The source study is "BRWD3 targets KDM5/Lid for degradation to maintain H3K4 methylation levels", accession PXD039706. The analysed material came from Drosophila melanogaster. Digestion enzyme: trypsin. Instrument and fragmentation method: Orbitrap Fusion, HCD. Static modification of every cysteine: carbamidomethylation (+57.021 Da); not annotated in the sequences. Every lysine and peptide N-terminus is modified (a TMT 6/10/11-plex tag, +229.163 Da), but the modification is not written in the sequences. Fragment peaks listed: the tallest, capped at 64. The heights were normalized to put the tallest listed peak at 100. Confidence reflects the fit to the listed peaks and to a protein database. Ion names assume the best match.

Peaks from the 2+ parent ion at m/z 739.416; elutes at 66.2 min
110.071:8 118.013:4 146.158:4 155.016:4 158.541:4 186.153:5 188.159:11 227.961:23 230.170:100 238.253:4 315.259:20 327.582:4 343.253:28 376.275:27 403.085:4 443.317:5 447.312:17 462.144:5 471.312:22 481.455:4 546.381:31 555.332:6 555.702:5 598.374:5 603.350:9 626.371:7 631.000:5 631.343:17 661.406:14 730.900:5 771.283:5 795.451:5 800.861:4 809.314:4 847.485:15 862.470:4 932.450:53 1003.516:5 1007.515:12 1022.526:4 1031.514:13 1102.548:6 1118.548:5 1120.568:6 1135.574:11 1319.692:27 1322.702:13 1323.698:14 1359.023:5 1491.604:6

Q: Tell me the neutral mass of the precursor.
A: Neutral mass = 2 × (m/z − 1.00728) = 1476.817 Da.

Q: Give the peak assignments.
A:
y1+	376.28
y2+	447.31
y3+	546.38
y4+	661.41
y5+	847.49
y6+	1007.52
y7+	1135.57
b1+	343.25
b2+	471.31
b3+	631.34
b5+	932.45
b6+	1031.51
b7+	1102.55
y7-NH3+	1118.55
a1+	315.26
a2+	443.32
a3+	603.35
a6+	1003.52
p-NH3++	730.90
int. CWD	462.14
intact tag	230.17

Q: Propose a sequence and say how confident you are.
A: LQCWDVAK
How sure: 0.99